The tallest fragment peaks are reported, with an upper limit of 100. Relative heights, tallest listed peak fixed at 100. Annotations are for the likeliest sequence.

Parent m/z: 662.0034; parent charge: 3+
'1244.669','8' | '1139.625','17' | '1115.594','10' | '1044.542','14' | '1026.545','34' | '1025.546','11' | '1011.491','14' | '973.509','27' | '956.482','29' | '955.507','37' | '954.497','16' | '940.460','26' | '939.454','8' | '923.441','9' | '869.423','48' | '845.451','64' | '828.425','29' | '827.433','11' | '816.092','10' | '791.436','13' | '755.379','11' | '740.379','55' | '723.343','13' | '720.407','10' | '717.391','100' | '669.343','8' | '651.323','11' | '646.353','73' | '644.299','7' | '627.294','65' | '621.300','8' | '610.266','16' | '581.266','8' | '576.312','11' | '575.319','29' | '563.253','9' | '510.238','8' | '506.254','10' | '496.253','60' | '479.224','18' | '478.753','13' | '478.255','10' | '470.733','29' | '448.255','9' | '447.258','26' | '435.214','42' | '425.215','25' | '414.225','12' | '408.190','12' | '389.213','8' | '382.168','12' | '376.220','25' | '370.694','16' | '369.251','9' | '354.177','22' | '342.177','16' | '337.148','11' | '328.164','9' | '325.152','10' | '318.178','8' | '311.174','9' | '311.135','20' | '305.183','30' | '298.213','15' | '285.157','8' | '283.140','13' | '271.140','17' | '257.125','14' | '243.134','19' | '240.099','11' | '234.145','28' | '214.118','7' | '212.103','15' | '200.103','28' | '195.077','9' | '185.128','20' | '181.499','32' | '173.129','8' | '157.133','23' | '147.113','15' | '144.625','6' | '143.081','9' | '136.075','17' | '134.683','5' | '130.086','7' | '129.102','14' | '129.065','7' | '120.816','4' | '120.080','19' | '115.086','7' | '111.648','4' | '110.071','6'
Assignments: 147.113 = y1 +K, 234.145 = y2 +S, 305.183 = y3 +A, 376.220 = y4 +A, 447.258 = y5 +A, 575.319 = y6 +Q, 646.353 = y7 +A, 717.391 = y8 +A, 845.451 = y9 +Q, 973.509 = y10 +Q, 1044.542 = y11 +A, 1115.594 = y12 +A, 212.103 = b2 +NP, 283.140 = b3 +A, 354.177 = b4 +A, 425.215 = b5 +A, 496.253 = b6 +A, 627.294 = b7 +M, 740.379 = b8 +L, 869.423 = b9 +E, 940.460 = b10 +A, 1011.491 = b11 +A, 129.102 = y1-H2O, 130.086 = y1-NH3, 827.433 = y9-H2O, 828.425 = y9-NH3, 414.225 = y9-H2O(2+), 955.507 = y10-H2O, 956.482 = y10-NH3, 478.255 = y10-H2O(2+), 1026.545 = y11-H2O, 195.077 = b2-NH3, 337.148 = b4-NH3, 408.190 = b5-NH3, 479.224 = b6-NH3, 610.266 = b7-NH3, 115.086 = int(AA-CO), 143.081 = int(AA), 200.103 = int(AQ), 214.118 = int(AAA), 243.134 = int(LE), 257.125 = int(QQ), 271.140 = int(AAQ), 285.157 = int(AAAA), 311.174 = int(PAAA), 328.164 = int(AQQ), 342.177 = int(AAQA)
Peptide call: NPAAAAMLEAAQQAAQAAASK
ID confidence: very high
Alternative assignments: none
Chemical formula: C82H138N26O29S
Calculated mass: 1982.9844 Da
Error: +2.0 ppm
Bond coverage: 19 of 20
Source protein: C3H1-type domain-containing protein (TGME49_247450, A0A125YQ84)
Residues: 2116-2136
Taxon: Toxoplasma gondii
Neutral mass: 1982.988 Da

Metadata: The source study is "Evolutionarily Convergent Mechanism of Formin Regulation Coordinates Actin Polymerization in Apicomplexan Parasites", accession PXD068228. The sample material stems from Toxoplasma gondii ME49. Peptides were generated by digestion with trypsin. These spectra were measured on Orbitrap Eclipse.